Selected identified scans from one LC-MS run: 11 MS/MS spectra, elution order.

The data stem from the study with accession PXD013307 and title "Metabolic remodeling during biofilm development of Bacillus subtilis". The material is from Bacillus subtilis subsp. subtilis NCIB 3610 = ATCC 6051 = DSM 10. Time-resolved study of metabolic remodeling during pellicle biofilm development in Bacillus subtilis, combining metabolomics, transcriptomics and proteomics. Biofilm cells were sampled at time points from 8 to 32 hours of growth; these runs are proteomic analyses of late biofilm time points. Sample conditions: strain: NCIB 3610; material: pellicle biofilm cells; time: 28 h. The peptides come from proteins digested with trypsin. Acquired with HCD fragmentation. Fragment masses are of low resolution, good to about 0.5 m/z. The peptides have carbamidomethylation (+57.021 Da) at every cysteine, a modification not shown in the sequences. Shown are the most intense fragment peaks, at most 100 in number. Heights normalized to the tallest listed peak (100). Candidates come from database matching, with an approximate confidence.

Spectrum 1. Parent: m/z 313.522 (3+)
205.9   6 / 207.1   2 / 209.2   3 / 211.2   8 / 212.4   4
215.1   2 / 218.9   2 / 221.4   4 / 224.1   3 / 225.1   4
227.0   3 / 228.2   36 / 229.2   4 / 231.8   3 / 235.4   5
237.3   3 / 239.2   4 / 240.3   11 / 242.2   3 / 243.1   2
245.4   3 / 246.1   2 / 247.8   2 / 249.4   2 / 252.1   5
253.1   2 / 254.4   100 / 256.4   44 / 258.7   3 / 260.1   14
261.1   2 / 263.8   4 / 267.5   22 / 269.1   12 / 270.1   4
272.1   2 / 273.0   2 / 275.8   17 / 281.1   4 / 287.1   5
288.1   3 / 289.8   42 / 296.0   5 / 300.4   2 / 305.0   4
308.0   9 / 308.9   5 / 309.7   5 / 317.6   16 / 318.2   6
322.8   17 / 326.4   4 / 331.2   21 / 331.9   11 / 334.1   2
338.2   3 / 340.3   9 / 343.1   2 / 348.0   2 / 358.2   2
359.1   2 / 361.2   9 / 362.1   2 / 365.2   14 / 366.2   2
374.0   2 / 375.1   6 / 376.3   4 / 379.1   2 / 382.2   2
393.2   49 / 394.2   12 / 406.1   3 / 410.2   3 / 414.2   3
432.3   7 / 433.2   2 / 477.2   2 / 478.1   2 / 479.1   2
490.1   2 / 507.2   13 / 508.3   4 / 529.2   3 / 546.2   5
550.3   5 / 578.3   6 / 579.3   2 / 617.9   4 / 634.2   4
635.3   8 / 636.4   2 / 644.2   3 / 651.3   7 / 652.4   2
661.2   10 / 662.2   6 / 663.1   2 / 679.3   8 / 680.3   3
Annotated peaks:
y2 +IK: 260.1
y3 +T: 361.2
y4 +A: 432.3
b3 +RVH: 393.2
b4 +N: 507.2
b4^2: 254.4
b5 +A: 578.3
b5^2: 289.8
b6 +T: 679.3
b6^2: 340.3
b6-18^2: 331.2
a2: 228.2
a3: 365.2
y3 13C: 362.1
b3 13C: 394.2
y4 13C: 433.2
b4 13C: 508.3
b5 13C: 579.3
b6 13C: 680.3
Likeliest peptide: RVHNATIK
Match confidence: very high, 99%
Formula: C40H71N15O11; Protein's organism: Bacillus subtilis; Order not shown by the fragments: R1-H3, I7-K8

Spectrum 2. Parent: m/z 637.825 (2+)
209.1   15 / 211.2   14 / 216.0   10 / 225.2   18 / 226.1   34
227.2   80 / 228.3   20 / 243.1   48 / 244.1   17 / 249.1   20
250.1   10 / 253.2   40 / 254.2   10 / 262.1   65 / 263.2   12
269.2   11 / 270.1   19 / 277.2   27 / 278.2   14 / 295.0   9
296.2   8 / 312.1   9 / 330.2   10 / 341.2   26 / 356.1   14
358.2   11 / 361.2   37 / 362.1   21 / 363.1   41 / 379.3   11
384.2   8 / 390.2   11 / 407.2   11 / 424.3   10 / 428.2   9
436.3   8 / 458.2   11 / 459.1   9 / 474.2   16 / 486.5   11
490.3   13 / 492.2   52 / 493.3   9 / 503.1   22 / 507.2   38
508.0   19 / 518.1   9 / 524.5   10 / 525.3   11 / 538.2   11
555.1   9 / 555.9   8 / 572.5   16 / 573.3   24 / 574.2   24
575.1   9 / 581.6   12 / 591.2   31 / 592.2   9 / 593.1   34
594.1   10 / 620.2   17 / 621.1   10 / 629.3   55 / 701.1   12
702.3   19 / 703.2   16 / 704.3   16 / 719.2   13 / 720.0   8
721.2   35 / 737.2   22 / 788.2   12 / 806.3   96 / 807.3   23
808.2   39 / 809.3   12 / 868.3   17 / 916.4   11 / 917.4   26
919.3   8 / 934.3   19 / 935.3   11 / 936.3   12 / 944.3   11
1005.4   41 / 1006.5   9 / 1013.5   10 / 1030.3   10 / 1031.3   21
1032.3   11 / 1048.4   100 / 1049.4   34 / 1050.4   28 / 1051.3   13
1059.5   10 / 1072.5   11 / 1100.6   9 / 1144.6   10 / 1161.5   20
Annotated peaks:
y6: 737.2
y7 +M: 868.3
y8 +H: 1005.4
y9 +R: 1161.5
b2 +LR: 270.1
b3 +H: 407.2
b4 +M: 538.2
b9: 1100.6
b2-17: 253.2
b3-17: 390.2
a3: 379.3
y8 13C: 1006.5
Likeliest peptide: LRHMYGVNER
Match confidence: very high, 99%
Formula: C54H87N19O15S; Protein's organism: Bacillus subtilis; Order not shown by the fragments: Y5-E9

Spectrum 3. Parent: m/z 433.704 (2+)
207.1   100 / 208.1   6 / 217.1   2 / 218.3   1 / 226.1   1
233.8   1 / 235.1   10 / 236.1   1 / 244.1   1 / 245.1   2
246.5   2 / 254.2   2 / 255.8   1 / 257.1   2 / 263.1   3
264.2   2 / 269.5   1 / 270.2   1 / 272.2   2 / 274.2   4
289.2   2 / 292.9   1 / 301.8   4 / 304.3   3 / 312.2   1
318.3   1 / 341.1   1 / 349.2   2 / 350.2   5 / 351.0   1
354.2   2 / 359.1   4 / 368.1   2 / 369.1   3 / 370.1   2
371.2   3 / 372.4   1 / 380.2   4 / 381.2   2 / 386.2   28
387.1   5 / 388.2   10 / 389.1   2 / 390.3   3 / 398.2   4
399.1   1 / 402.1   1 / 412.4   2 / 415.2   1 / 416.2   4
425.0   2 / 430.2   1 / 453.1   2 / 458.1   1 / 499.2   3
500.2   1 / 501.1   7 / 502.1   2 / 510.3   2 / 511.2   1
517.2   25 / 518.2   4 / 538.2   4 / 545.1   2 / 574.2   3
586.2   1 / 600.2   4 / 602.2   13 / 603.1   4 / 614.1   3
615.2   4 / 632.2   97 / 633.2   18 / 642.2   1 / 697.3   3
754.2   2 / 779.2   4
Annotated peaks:
y2 +VR: 274.2
y3 +N: 388.2
y4 +E: 517.2
y5 +D: 632.2
y6 +F: 779.2
b2 +SF: 235.1
b3 +D: 350.2
y3-17: 371.2
y4-18: 499.2
y5-18: 614.1
y5-17: 615.2
b2-18: 217.1
a2: 207.1
b3 13C: 351.0
y3 13C: 389.1
y4-18 13C: 500.2
y4 13C: 518.2
y5 13C: 633.2
Likeliest peptide: SFDENVR
Match confidence: very high, 99%
Formula: C36H55N11O14; Protein's organism: Bacillus subtilis; Order not shown by the fragments: V6-R7

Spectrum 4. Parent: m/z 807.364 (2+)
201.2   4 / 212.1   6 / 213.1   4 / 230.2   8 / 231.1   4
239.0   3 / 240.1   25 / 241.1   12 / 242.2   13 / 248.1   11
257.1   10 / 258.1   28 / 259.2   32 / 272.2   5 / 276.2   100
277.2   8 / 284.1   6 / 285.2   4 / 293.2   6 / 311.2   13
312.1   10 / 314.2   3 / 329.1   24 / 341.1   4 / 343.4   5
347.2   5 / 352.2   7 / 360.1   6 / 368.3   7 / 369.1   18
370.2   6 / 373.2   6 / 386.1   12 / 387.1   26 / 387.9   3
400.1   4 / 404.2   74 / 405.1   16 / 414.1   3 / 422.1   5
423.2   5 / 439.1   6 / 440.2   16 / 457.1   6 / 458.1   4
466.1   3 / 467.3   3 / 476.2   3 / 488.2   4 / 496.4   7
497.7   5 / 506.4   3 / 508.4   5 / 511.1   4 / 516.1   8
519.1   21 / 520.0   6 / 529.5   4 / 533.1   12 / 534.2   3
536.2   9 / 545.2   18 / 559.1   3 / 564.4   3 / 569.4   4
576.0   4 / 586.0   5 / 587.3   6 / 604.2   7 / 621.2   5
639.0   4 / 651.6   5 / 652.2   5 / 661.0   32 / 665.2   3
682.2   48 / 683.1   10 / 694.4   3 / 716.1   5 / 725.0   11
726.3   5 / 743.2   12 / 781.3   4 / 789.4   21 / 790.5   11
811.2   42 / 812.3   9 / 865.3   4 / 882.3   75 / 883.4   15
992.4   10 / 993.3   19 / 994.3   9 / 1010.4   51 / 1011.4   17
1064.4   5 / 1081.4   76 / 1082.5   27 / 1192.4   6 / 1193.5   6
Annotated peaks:
y2 +TR: 276.2
y4 +DQ: 519.1
y5 +Y: 682.2
y6 +E: 811.2
y7 +A: 882.3
y8 +Q: 1010.4
y9 +A: 1081.4
b4: 533.1
b5 +A: 604.2
y7-17: 865.3
y8-18: 992.4
y8-17: 993.3
y9-17: 1064.4
b3-17: 387.1
b4-17: 516.1
b5-17: 587.3
a2: 248.1
b2-18 or y2-18: 258.1
b2-17 or y2-17: 259.2
b3-18 or y3-18: 386.1
y3 or b3: 404.2
b3-17 13C: 387.9
y4 13C: 520.0
b4 13C: 534.2
y5 13C: 683.1
y6 13C: 812.3
y7 13C: 883.4
y8-17 13C: 994.3
y8 13C: 1011.4
y9 13C: 1082.5
Likeliest peptide: FQQEAQAEYDQTR
Match confidence: high, 95%
Formula: C68H100N20O26; Protein's organism: Bacillus subtilis; Order not shown by the fragments: F1-E4, D10-Q11, T12-R13

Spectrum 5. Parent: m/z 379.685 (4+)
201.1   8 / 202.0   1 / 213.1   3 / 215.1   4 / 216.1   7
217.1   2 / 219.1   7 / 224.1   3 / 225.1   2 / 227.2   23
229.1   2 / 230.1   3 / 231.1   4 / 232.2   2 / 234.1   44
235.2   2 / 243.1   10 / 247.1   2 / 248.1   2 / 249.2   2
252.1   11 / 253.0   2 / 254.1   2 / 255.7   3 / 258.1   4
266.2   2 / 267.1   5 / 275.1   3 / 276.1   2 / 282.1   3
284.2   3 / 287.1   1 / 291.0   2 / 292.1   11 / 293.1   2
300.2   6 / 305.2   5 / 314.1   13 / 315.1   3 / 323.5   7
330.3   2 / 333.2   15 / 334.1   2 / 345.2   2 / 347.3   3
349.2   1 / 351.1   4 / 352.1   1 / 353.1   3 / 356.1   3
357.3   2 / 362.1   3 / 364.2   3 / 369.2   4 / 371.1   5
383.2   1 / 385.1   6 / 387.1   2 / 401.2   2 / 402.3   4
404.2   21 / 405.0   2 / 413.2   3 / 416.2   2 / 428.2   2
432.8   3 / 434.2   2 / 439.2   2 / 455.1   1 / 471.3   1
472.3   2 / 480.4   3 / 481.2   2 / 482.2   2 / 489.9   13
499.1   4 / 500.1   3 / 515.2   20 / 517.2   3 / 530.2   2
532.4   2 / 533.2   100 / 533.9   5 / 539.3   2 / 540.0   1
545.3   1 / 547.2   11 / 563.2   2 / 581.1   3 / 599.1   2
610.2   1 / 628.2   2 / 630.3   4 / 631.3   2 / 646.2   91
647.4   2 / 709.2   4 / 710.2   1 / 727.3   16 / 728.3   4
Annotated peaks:
y2 +HK: 284.2
y3 +S: 371.1
y4 +G: 428.2
y5 +A: 499.1
y6 +M: 630.3
y7 +P: 727.3
y7^3: 243.1
y10^2 +GGH: 489.9
b2 +YQ: 292.1
b3 +F: 439.2
y7 13C: 728.3
Likeliest peptide: YQFVGGHPMAGSHK
Match confidence: high, 90%
Formula: C68H98N20O18S; Protein's organism: Bacillus subtilis; Order not shown by the fragments: Y1-Q2, G5-H7, H13-K14

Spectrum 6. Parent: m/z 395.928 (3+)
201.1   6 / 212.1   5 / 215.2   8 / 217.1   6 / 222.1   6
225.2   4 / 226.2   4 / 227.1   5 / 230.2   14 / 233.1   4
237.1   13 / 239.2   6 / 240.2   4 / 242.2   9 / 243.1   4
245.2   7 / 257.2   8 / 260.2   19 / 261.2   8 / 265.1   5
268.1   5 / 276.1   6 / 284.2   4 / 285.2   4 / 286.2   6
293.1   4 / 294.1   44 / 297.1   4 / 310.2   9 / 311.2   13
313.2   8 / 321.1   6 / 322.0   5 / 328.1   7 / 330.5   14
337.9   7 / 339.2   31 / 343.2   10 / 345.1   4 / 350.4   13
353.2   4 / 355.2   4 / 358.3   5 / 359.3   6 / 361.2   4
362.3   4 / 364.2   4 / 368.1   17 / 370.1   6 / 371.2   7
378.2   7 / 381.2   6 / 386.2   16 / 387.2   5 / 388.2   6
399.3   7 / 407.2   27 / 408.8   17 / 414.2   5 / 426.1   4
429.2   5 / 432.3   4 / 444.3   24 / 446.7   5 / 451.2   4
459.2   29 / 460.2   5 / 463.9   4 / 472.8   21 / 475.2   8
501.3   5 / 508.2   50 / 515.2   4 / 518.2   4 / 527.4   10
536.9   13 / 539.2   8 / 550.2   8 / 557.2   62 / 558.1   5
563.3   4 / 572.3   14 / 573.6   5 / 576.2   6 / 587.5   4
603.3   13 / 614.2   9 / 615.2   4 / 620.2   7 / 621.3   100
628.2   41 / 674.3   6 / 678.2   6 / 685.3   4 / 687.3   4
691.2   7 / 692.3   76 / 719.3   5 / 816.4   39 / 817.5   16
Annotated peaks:
y2 +LK: 260.2
y3 +Q: 388.2
y4 +A: 459.2
y4^2: 230.2
y5 +L: 572.3
y7 +PF: 816.4
y7^2: 408.8
y8^2 +K: 472.8
y9^2 +K: 536.9
b2 +LK: 242.2
b5 +KPF: 614.2
y4 13C: 460.2
b5 13C: 615.2
y7 13C: 817.5
Likeliest peptide: LKKPFLAQLK
Match confidence: very high, 99%
Formula: C58H100N14O12; Protein's organism: Bacillus subtilis; Order not shown by the fragments: P4-F5, L9-K10

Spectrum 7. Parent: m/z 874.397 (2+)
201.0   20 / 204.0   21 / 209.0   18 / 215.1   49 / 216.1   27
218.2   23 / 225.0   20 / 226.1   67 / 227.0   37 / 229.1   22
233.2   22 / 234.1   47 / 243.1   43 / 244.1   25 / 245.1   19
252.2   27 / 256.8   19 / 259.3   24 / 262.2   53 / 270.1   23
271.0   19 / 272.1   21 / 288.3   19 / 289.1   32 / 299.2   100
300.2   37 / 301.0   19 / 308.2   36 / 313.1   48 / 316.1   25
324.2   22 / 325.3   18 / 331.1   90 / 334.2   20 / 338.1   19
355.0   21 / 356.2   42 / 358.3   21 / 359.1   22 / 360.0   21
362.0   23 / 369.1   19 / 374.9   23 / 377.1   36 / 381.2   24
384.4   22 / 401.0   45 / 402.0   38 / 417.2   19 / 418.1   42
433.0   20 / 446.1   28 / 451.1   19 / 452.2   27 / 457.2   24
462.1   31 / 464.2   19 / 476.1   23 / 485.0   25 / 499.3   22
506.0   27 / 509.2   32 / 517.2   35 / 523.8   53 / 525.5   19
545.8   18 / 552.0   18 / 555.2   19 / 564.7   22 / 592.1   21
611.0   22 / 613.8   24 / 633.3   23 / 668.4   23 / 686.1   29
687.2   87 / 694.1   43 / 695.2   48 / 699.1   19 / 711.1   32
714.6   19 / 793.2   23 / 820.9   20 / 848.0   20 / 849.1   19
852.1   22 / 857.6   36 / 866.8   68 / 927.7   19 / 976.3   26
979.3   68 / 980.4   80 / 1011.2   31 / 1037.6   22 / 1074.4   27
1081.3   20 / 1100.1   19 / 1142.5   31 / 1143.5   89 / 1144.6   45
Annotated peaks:
y2 +NR: 289.1
y3 +Y: 452.2
y5 +NQ: 694.1
y6 +V: 793.2
y8 +GE: 979.3
y9 +Y: 1142.5
b3 +ANL: 299.2
b4 +F: 446.1
Likeliest peptide: ANLFCYGEVNQYNR
Match confidence: high, 90%
Formula: C76H110N22O24S; Protein's organism: Bacillus subtilis; Order not shown by the fragments: A1-L3, G7-E8, N10-Q11, N13-R14

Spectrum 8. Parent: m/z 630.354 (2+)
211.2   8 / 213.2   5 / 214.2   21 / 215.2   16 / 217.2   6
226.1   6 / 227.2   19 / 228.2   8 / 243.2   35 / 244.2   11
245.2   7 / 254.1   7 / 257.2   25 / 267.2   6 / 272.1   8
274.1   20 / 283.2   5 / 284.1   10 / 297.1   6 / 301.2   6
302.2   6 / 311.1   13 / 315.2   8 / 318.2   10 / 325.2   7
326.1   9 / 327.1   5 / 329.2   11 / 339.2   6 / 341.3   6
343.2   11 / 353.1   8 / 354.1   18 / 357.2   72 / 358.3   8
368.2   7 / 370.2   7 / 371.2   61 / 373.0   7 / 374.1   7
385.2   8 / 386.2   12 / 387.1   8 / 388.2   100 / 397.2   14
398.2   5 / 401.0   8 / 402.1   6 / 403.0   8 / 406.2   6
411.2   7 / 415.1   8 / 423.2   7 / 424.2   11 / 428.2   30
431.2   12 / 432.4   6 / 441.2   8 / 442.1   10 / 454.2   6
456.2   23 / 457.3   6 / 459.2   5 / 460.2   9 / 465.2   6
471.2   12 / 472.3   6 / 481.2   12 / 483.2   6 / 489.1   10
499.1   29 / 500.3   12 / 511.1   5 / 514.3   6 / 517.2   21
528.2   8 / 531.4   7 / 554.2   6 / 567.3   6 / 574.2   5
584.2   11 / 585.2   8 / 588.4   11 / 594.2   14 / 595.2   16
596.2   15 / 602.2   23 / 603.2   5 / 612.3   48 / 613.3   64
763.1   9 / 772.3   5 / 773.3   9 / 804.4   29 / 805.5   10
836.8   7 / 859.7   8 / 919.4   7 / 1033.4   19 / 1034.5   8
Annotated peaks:
y3 +GNK: 318.2
y4 +I: 431.2
y5 +Y: 594.2
y6^2 +L: 354.1
y7 +P: 804.4
y8 +D: 919.4
y8^2: 460.2
y9 +N: 1033.4
y9^2: 517.2
b2 +LL: 227.2
b3 +N: 341.3
b4 +D: 456.2
y2-18: 243.2
y3-17: 301.2
a4: 428.2
b4 13C: 457.3
y7 13C: 805.5
y9 13C: 1034.5
Likeliest peptide: LLNDPLYIGNK
Match confidence: high, 90%
Formula: C58H94N14O17; Protein's organism: Bacillus subtilis; Order not shown by the fragments: G9-K11

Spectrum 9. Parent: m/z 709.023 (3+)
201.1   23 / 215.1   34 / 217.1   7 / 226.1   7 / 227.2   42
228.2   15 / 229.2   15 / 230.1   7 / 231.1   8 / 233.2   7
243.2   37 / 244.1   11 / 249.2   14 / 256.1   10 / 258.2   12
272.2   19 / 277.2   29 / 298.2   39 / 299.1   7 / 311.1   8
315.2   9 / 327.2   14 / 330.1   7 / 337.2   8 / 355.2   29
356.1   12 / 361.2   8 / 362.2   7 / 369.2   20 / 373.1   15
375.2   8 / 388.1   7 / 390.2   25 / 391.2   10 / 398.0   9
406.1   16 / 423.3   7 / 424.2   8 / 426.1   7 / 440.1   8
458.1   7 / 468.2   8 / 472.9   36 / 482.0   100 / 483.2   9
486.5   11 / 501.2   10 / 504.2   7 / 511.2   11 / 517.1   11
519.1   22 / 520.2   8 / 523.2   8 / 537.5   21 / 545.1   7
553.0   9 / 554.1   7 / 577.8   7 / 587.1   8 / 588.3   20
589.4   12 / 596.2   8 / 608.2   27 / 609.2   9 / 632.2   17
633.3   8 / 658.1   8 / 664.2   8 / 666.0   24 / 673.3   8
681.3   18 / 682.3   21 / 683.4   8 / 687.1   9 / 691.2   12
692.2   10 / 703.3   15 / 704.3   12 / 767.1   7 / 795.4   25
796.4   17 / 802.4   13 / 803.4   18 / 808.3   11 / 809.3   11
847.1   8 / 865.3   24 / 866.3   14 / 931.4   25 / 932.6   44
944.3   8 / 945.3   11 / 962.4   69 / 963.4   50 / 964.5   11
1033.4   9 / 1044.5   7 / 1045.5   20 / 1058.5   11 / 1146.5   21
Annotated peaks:
y3 +FEK: 423.3
y5 +AN: 608.2
y7 +TV: 808.3
y8 +G: 865.3
y9 +P: 962.4
y9^2: 482.0
y10 +A: 1033.4
y10^2: 517.1
y11^2 +A: 553.0
y13^2 +PE: 666.0
b2 +IE: 243.2
b3 +F: 390.2
b4 +E: 519.1
b5 +L: 632.2
b6 +Y: 795.4
y3-17: 406.1
b4-18: 501.2
a2: 215.1
p-18^3: 703.3
y5 13C: 609.2
b5 13C: 633.3
b6 13C: 796.4
y8 13C: 866.3
y9 13C: 963.4
Likeliest peptide: IEFELYPEAAPGTVANFEK
Match confidence: very high, 99%
Formula: C99H145N21O31; Protein's organism: Bacillus subtilis; Order not shown by the fragments: I1-E2, P7-E8, T13-V14, A15-N16, F17-K19

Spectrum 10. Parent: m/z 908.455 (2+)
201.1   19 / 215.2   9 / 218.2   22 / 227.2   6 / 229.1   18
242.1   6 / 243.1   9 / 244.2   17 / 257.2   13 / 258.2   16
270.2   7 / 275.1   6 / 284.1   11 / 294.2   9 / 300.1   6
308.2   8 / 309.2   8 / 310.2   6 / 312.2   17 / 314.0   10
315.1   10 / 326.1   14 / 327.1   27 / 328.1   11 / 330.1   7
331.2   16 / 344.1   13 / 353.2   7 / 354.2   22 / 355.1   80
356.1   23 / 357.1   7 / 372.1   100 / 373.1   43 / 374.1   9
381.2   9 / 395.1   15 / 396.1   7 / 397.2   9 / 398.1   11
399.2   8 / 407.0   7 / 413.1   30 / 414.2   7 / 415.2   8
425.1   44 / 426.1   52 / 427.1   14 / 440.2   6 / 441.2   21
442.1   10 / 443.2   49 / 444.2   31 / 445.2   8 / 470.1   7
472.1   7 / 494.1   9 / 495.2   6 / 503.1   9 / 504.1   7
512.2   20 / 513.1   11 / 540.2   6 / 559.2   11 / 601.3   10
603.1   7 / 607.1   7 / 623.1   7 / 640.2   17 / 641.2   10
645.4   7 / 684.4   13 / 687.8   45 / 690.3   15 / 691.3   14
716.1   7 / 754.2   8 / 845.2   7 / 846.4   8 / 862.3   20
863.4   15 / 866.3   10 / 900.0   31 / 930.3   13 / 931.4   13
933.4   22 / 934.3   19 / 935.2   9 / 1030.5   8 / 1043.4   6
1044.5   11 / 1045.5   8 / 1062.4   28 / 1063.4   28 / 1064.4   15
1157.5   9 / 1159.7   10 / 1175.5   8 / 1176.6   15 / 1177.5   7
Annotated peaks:
y2 +AK: 218.2
y3 +L: 331.2
y5 +DL: 559.2
y6 +M: 690.3
y8 +GD: 862.3
y9 +A: 933.4
y10 +E: 1062.4
y11 +I: 1175.5
y13^2 +PT: 687.8
b3 +QGW: 372.1
b4 +A: 443.2
b5 +P: 540.2
b6 +T: 641.2
y10-18: 1044.5
y11-18: 1157.5
b3-18: 354.2
b3-17: 355.1
b4-18: 425.1
b4-17: 426.1
b8-17: 866.3
a3: 344.1
a4: 415.2
a5: 512.2
b3-17 13C: 356.1
b4-17 13C: 427.1
y10-18 13C: 1045.5
Likeliest peptide: QGWAPTIEAGDMDLLAK
Match confidence: very high, 99%
Formula: C80H126N20O26S; Protein's organism: Bacillus subtilis; Order not shown by the fragments: Q1-W3, G10-D11, D13-L14, A16-K17

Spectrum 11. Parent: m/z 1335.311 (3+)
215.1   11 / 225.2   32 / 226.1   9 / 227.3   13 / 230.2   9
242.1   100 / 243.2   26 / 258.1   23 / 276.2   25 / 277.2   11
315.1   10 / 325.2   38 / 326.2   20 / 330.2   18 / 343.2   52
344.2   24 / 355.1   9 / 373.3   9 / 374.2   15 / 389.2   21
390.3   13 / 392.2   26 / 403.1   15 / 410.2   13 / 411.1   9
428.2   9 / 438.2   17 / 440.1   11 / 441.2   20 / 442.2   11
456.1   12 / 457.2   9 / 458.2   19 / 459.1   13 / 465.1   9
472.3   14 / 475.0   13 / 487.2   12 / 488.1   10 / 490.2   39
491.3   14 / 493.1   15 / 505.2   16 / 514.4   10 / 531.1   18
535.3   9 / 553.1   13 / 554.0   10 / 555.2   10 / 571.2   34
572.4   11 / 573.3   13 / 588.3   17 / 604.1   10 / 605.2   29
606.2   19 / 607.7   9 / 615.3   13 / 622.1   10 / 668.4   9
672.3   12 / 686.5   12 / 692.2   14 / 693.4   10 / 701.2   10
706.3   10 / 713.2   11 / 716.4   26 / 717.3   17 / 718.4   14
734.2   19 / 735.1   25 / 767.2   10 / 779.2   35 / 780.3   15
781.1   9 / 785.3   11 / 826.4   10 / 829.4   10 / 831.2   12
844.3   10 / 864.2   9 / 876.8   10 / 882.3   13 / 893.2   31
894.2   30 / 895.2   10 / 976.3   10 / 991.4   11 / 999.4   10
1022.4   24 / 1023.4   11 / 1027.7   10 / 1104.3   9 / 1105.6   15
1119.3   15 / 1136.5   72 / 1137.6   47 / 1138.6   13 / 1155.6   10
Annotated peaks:
y2 +EK: 276.2
y3 +I: 389.2
y4 +T: 490.2
y5 +D: 605.2
y6 +S: 692.2
y7 +S: 779.2
y8 +N: 893.2
y9 +E: 1022.4
y10 +N: 1136.5
b2 +IQ: 242.1
b3 +T: 343.2
b5 +LD: 571.2
y2-18: 258.1
y5-17: 588.3
b3-18: 325.2
b4-18: 438.2
b6-18: 716.4
b7-18: 829.4
y4 13C: 491.3
b5 13C: 572.4
y7 13C: 780.3
y9 13C: 1023.4
y10 13C: 1137.6
Likeliest peptide: IQTLDYLFQNCKPEFLGGTVDEWLNENSSDTIEK
Match confidence: high, 90%
Formula: C177H267N43O61S; Protein's organism: Bacillus subtilis; Order not shown by the fragments: I1-Q2, L4-D5, Y6-L24, E33-K34